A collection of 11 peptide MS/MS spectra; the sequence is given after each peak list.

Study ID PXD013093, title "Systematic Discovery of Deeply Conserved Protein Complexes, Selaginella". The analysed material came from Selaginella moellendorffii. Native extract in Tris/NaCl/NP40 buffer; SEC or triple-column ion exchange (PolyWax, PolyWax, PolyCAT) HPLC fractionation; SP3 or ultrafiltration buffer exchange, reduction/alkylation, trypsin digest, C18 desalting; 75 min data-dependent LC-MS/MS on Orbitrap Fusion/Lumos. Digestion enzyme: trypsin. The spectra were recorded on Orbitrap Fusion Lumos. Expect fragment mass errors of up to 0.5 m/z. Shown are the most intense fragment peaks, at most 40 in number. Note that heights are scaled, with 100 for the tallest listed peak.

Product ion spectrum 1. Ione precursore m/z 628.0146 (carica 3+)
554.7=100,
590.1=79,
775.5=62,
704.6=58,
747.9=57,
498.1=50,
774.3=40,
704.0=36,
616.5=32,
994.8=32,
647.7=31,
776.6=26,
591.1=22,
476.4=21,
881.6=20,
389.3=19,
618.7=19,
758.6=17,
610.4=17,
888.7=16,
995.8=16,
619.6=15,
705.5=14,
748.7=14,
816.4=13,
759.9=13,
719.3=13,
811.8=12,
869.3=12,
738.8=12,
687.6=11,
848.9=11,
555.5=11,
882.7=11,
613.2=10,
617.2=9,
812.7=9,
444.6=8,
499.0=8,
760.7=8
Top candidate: VPVEQVTQLLADLSAGNK
Assignment confidence: 90%
Not ruled out: nothing close
Molecular formula: C82H140N22O28
Monoisotopic mass: 1881.0207 Da
Precursor error: +0.7 ppm
Explained intensity: 74%
Backbone bonds with an ion: 8 of 17
Stretches of unproven order: V1-Q8, A15-G16, N17-K18
Peaks accounted for:
389.3  y4
476.4  y5
498.1  b9²⁺
554.7  b10²⁺
590.1  b11²⁺
647.7  b12²⁺
687.6  y7-NH3
704.0  b13²⁺
704.6  y7
705.5  y7 13C
747.9  b14²⁺
758.6  y8-NH3
774.3  b15-H2O²⁺
775.5  y8
776.6  y8 13C
811.8  b16²⁺
881.6  b8
882.7  b8 13C
888.7  y9
994.8  b9
995.8  b9 13C

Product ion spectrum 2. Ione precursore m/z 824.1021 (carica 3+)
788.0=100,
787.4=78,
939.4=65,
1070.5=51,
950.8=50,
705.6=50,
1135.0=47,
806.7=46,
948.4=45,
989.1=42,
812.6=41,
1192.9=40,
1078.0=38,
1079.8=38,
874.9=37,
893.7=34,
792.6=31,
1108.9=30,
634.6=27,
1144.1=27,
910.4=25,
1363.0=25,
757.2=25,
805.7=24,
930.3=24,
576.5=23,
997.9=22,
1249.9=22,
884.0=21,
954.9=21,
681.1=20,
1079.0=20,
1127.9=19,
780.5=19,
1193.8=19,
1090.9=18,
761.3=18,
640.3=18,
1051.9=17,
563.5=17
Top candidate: AIEYVESGMVLGLGTGSTAAFVVAK
Assignment confidence: 99%
Not ruled out: nothing close
Molecular formula: C111H180N26O35S
Monoisotopic mass: 2469.2825 Da
Precursor error: +0.8 ppm
Explained intensity: 51%
Backbone bonds with an ion: 14 of 24
Stretches of unproven order: A1-I2, E3-Y4, E6-S7, G8-L11, T18-A19, F21-V22, V23-K25
Peaks accounted for:
563.5  y5
576.5  b5
634.6  y6
640.3  y14²⁺
705.6  y7 or b6
761.3  b15²⁺
792.6  b7
806.7  y8
874.9  b18-H2O²⁺ or y19-H2O²⁺
893.7  y9
910.4  b19-H2O²⁺
948.4  y20²⁺
950.8  y10
954.9  b20²⁺
997.9  y21²⁺
1051.9  y11
1078.0  b22²⁺
1108.9  y12
1144.1  y23²⁺
1192.9  b11
1193.8  b11 13C
1249.9  b12
1363.0  b13

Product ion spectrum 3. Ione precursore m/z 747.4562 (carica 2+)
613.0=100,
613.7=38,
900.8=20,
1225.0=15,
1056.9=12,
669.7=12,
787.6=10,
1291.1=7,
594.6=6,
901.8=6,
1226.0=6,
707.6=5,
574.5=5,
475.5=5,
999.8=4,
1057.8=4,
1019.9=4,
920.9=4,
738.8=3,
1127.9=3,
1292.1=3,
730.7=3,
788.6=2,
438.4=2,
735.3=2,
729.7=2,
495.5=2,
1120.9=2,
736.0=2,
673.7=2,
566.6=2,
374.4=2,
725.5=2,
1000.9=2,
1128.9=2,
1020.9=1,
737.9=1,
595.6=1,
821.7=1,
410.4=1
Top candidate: VGLPAGVLNVVTGLGK
Assignment confidence: 99%
Not ruled out: nothing close
Molecular formula: C68H120N18O19
Monoisotopic mass: 1492.8977 Da
Precursor error: +0.1 ppm
Explained intensity: 83%
Backbone bonds with an ion: 12 of 15
Stretches of unproven order: V1-G2, G13-L14, G15-K16
Peaks accounted for:
374.4  y4
438.4  b5
475.5  y5
495.5  b6
574.5  y6
594.6  b7
595.6  b7 13C
613.0  y13²⁺
669.7  y14²⁺
673.7  y7
707.6  b8
738.8  p-H2O²⁺
787.6  y8
788.6  y8 13C
821.7  b9
900.8  y9
901.8  y9 13C
920.9  b10
999.8  y10
1000.9  y10 13C
1019.9  b11
1020.9  b11 13C
1056.9  y11
1057.8  y11 13C
1120.9  b12
1127.9  y12
1128.9  y12 13C
1225.0  y13
1226.0  y13 13C
1291.1  b14
1292.1  b14 13C

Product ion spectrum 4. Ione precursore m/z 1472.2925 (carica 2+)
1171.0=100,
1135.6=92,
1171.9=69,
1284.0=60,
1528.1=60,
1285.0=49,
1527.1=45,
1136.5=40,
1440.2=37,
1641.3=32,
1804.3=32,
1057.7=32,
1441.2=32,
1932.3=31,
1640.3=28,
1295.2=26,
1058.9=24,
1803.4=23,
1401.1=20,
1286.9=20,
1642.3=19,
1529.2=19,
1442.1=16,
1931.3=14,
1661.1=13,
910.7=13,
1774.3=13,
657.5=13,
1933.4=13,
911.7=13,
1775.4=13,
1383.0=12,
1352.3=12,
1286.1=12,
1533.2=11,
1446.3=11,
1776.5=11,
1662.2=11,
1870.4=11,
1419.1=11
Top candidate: ELLFTAPGALQYLSGVILFEETLYQK
Assignment confidence: 90%
Not ruled out: nothing close
Molecular formula: C140H215N29O40
Monoisotopic mass: 2942.5681 Da
Precursor error: +0.8 ppm
Explained intensity: 64%
Backbone bonds with an ion: 10 of 25
Stretches of unproven order: E1-L10, E20-K26
Peaks accounted for:
657.5  b6-H2O
910.7  y7
1057.7  y8
1058.9  y8 13C
1171.0  y9
1171.9  y9 13C
1284.0  y10
1285.0  y10 13C
1286.9  b12-H2O
1383.0  y11
1401.1  b13-NH3
1440.2  y12
1441.2  y12 13C
1527.1  y13
1640.3  y14
1641.3  y14 13C
1661.1  b16
1662.2  b16 13C
1774.3  b17
1775.4  b17 13C
1803.4  y15
1804.3  y15 13C
1870.4  b18-NH3
1931.3  y16

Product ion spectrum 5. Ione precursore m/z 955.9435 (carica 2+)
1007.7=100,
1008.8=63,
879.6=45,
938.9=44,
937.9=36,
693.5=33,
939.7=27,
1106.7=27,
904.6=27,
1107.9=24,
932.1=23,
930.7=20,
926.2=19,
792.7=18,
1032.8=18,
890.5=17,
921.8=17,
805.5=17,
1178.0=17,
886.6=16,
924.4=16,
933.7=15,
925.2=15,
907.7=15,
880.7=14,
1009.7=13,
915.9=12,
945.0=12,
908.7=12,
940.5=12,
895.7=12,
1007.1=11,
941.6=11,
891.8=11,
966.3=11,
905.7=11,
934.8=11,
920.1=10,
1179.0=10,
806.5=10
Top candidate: MVGESTEAVGASVGGGSSSNK
Assignment confidence: 90%
Not ruled out: nothing close
Molecular formula: C75H127N23O33S
Monoisotopic mass: 1909.8687 Da
Precursor error: +1.9 ppm
Explained intensity: 47%
Backbone bonds with an ion: 5 of 20
Stretches of unproven order: M1-A8, G10-A11, G14-K21
Peaks accounted for:
693.5  y8
792.7  y9
805.5  b8
806.5  b8 13C
879.6  y10
880.7  y10 13C
886.6  b9-H2O
904.6  b9
905.7  b9 13C
1007.7  y12
1008.8  y12 13C
1106.7  y13
1107.9  y13 13C

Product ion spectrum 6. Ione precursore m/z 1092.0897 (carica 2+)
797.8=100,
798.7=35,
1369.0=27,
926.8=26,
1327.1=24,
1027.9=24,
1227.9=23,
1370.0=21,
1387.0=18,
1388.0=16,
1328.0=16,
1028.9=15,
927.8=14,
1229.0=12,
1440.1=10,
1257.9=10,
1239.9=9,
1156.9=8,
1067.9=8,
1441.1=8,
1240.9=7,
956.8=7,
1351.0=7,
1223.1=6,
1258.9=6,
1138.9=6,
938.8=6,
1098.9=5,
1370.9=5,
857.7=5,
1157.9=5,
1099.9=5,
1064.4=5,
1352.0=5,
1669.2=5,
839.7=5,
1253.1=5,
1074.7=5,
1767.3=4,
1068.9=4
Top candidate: GWSLATQIVEATEPGLILER
Assignment confidence: 90%
Not ruled out: nothing close
Molecular formula: C98H159N25O31
Monoisotopic mass: 2182.1634 Da
Precursor error: +0.7 ppm
Explained intensity: 86%
Backbone bonds with an ion: 9 of 19
Stretches of unproven order: G1-A5, T6-Q7, P14-I17, L18-R20
Peaks accounted for:
797.8  y7
798.7  y7 13C
839.7  b8-H2O
857.7  b8
926.8  y8
927.8  y8 13C
938.8  b9-H2O
956.8  b9
1027.9  y9
1028.9  y9 13C
1067.9  b10-H2O
1098.9  y10
1138.9  b11-H2O
1156.9  b11
1157.9  b11 13C
1227.9  y11
1229.0  y11 13C
1239.9  b12-H2O
1257.9  b12
1258.9  b12 13C
1327.1  y12
1328.0  y12 13C
1369.0  b13-H2O
1387.0  b13
1388.0  b13 13C
1440.1  y13
1441.1  y13 13C
1669.2  y15
1767.3  b17

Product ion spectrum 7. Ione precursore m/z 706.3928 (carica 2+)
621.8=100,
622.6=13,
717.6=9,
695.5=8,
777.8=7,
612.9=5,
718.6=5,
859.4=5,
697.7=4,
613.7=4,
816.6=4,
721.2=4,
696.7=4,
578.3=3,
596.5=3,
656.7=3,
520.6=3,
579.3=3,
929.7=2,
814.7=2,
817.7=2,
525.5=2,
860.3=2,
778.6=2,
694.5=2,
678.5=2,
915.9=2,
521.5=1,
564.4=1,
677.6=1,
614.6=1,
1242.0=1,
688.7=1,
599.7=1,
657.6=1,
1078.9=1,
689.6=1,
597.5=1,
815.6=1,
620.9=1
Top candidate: AVPSQLVPVSDATK
Assignment confidence: 90%
Not ruled out: nothing close
Molecular formula: C62H106N16O21
Monoisotopic mass: 1410.7718 Da
Precursor error: -0.6 ppm
Explained intensity: 65%
Backbone bonds with an ion: 4 of 13
Stretches of unproven order: A1-V2, P3-Q5, P8-K14
Peaks accounted for:
596.5  b6
597.5  b6 13C
621.8  y12²⁺
677.6  b7-H2O
695.5  b7
696.7  b7 13C
697.7  p-H2O²⁺
717.6  y7
718.6  y7 13C
816.6  y8
817.7  y8 13C
929.7  y9

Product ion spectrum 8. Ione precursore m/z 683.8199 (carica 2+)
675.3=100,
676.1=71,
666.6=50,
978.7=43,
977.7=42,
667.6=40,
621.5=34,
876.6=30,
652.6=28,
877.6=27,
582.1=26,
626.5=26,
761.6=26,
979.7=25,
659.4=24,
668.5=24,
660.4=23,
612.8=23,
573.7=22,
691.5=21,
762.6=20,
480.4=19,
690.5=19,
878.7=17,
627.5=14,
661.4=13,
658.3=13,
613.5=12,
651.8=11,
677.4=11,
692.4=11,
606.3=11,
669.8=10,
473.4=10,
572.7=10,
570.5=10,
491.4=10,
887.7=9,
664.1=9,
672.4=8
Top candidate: GFGQTDAPLGM[Oxidation]EK
Assignment confidence: 99%
Not ruled out: nothing close
Molecular formula: C58H91N15O21S
Monoisotopic mass: 1365.6235 Da
Precursor error: +1.3 ppm
Explained intensity: 35%
Backbone bonds with an ion: 6 of 12
Stretches of unproven order: G1-F2, G3-Q4, P8-L9, G10-K13
Peaks accounted for:
473.4  b5-H2O
480.4  y4
491.4  b5
582.1  y11²⁺
606.3  b6
659.4  b7-H2O
675.3  p-H2O²⁺
677.4  b7
690.5  y6
761.6  y7
876.6  y8
887.7  b9
977.7  y9

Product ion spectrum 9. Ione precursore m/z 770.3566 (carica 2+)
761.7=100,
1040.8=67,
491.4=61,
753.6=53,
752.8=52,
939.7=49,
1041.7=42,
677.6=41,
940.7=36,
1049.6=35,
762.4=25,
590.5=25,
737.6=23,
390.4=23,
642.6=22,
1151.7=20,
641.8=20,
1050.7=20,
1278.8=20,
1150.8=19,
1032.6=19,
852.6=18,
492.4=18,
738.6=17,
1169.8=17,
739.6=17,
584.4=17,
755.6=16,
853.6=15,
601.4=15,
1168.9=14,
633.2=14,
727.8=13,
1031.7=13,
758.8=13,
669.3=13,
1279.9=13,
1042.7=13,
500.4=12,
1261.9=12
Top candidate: DAANQTSDFVTGASR
Assignment confidence: 99%
Not ruled out: nothing close
Molecular formula: C62H98N20O26
Monoisotopic mass: 1538.6961 Da
Precursor error: +1.6 ppm
Explained intensity: 70%
Backbone bonds with an ion: 10 of 14
Stretches of unproven order: D1-A2, A3-N4, G12-A13, S14-R15
Peaks accounted for:
390.4  y4
491.4  y5
492.4  y5 13C
500.4  b5
584.4  b6-NH3
590.5  y6
601.4  b6
633.2  y12-H2O²⁺
677.6  y13²⁺
737.6  y7
761.7  p-H2O²⁺
852.6  y8
939.7  y9
940.7  y9 13C
1031.7  b10-H2O
1032.6  b10-NH3
1040.8  y10
1041.7  y10 13C
1049.6  b10
1050.7  b10 13C
1150.8  b11 or y11-H2O
1151.7  y11-NH3
1168.9  y11
1278.8  b13
1279.9  b13 13C

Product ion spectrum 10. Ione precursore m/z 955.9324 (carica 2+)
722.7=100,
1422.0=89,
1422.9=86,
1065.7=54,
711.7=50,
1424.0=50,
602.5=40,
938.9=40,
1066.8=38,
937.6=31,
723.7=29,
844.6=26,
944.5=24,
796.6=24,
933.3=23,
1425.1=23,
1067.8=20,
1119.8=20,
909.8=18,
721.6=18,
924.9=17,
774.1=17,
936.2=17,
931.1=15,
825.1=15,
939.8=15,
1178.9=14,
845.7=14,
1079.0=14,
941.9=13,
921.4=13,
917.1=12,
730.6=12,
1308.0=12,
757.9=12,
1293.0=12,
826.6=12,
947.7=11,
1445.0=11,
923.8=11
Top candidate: VYYDEYNSFKPENSR
Assignment confidence: 90%
Not ruled out: nothing close
Molecular formula: C86H119N21O29
Monoisotopic mass: 1909.8483 Da
Precursor error: +1.0 ppm
Explained intensity: 5%
Backbone bonds with an ion: 2 of 14
Stretches of unproven order: V1-Y2, Y3-K10, P11-R15
Peaks accounted for:
602.5  y5
825.1  y13²⁺

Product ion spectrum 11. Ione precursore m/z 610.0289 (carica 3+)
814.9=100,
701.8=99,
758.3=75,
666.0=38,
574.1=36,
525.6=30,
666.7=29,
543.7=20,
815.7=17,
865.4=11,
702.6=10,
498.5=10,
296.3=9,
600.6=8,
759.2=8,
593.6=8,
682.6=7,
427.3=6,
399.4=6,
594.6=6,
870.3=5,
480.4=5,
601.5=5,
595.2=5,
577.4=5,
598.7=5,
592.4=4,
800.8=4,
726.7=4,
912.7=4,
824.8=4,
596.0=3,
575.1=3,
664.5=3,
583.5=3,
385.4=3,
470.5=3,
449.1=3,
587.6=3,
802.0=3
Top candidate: VTLLAIAPHWLPMPLR
Assignment confidence: 99%
Not ruled out: nothing close
Molecular formula: C88H142N22O18S
Monoisotopic mass: 1827.0593 Da
Precursor error: +3.0 ppm
Explained intensity: 77%
Backbone bonds with an ion: 10 of 15
Stretches of unproven order: I6-A7, L11-M13, P14-R16
Peaks accounted for:
296.3  b3-H2O
385.4  y3
427.3  b4
480.4  b5-H2O
498.5  b5
525.6  y8²⁺
543.7  y14³⁺ or b10-NH3²⁺
574.1  y9²⁺
593.6  b6-H2O
664.5  b7-H2O
666.0  y11²⁺
682.6  b7
701.8  y12²⁺
726.7  y6
758.3  y13²⁺
814.9  y14²⁺
865.4  y15²⁺
912.7  y7